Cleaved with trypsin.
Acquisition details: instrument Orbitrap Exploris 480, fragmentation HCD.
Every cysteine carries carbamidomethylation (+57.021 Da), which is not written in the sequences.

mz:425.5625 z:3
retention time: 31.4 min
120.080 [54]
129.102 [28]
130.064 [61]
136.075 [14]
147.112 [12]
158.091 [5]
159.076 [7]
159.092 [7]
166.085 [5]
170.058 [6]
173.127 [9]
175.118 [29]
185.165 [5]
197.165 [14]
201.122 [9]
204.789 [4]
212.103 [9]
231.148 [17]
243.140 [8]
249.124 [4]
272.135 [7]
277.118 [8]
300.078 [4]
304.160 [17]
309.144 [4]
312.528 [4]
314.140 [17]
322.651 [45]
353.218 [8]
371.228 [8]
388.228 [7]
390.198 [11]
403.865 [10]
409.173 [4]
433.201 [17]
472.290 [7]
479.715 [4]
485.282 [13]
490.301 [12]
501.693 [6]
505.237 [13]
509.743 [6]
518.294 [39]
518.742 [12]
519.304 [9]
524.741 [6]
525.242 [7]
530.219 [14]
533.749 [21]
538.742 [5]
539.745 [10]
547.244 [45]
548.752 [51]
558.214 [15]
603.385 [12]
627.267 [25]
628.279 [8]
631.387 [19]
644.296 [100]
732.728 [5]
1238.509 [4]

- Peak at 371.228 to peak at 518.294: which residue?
  The gap amounts to 147.066; the matching residue is phenylalanine (F) at residue mass 147.068.

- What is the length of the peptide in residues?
  10 amino acid residues.

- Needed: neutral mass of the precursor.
  1273.666 Da [(m/z − 1.00728) × 3].

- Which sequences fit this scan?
  1) KIEFLPNEER (confidence 0.99)

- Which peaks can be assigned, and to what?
  120.080: F immonium, 158.091: y1-17, 175.118: y1, 212.103: internal-PN, 249.124: internal-EF-28, 277.118: internal-EF, 304.160: y2, 314.140: y5-17^2+, 322.651: y5^2+, 353.218: b3-18, 371.228: b3, 390.198: internal-IEF, 433.201: y3, 490.301: a4, 518.294: b4, 530.219: y4-17, 547.244: y4, 627.267: y5-17, 644.296: y5

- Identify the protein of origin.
  WD_REPEATS_REGION domain-containing protein (CELE_F02E9.10, A5Z2V7), residues 206 to 215.

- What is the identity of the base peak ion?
  m/z 644.296, ion y5, the last 5 residues (PNEER), charge 1+.

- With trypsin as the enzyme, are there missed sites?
  The enzyme failed to cut after K1, giving a count of 1.

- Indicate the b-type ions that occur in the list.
  b3 and b4.